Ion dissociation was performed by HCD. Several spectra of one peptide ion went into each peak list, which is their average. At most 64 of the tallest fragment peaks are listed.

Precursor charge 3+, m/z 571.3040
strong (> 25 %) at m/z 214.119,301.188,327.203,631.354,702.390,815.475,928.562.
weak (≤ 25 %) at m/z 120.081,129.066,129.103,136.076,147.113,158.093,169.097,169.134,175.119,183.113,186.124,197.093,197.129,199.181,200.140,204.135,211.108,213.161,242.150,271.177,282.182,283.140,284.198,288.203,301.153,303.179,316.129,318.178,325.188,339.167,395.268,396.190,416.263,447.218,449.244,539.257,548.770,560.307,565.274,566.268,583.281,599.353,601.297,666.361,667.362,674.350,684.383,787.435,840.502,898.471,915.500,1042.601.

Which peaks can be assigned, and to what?
b6-H2O = 583.281; y1-H2O = 129.103; y6 = 674.350; a2 = 200.140; y2 = 204.135; b3-NH3 = 339.167; y7 = 787.435; y3 = 318.178; y8-NH3 = 898.471; b6 = 601.297; y1 = 147.113; y4 = 447.218; y8 = 915.500; int PVQ = 325.188; y5 = 560.307; b4-NH3 = 396.190; y2-H2O = 186.124; y3-NH3 = 301.153; b2-NH3 = 211.108; y8-H2O(2+) = 449.244

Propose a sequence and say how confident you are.
QVQGSTPVQLNLENGK
How sure: 99%

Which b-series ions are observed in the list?
b6.